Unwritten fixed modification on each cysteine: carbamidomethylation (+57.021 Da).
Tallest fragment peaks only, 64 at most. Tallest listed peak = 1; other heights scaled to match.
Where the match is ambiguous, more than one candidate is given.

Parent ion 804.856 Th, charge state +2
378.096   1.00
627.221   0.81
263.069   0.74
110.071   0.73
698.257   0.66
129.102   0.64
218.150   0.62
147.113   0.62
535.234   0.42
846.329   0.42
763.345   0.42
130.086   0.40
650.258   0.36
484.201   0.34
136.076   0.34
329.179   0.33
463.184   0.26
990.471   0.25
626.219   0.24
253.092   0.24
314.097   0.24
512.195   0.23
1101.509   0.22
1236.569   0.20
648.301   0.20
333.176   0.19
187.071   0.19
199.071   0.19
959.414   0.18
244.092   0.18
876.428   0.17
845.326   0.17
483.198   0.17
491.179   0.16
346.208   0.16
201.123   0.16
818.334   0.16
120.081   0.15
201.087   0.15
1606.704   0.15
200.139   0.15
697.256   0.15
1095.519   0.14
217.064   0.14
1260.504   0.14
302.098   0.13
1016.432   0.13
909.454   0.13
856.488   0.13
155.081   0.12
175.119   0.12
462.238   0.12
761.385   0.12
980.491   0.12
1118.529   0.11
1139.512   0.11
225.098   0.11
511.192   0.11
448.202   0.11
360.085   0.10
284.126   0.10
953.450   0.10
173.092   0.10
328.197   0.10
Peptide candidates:
  M[Oxidation]DDIQNLLDSDDAK: 99%
Elemental formula: C64H105N17O29S; Calculated monoisotopic mass: 1607.6985 Da; Bonds covered: 12 of 13; Protein match: Dredd (A0A142J2X8); Organism: Spodoptera frugiperda; Measured neutral mass: 1607.697 Da; Order not fixed by the main ion series: M1-D2
Fragment assignments:
ion	m/z
y1	147.113
y2	218.150
y3	333.176
y4	448.202
y5	535.234
y6	650.258
y7	763.345
y8	876.428
y9	990.471
y10	1118.529
b2	263.069
b3	378.096
b4	491.179
y1-H2O	129.102
y1-NH3	130.086
y2-H2O	200.139
y2-NH3	201.123
y10-NH3	1101.509
b2-CH4SO	199.071
b3-CH4SO	314.097
b3-H2O	360.085
a4	463.184
int(DDA)	302.098

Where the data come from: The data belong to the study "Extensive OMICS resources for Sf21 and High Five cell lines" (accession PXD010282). Species listed for the study: Spodoptera frugiperda and Trichoplusia ni. The sample: strain: Sf21; material: cells; extract: tryptic peptides, high pH reversed-phase prefractionated; method: MaxQuant Andromeda peak list, HCD FTMS. The digest was prepared with trypsin. Note that fragments of known charge are reported as if singly charged.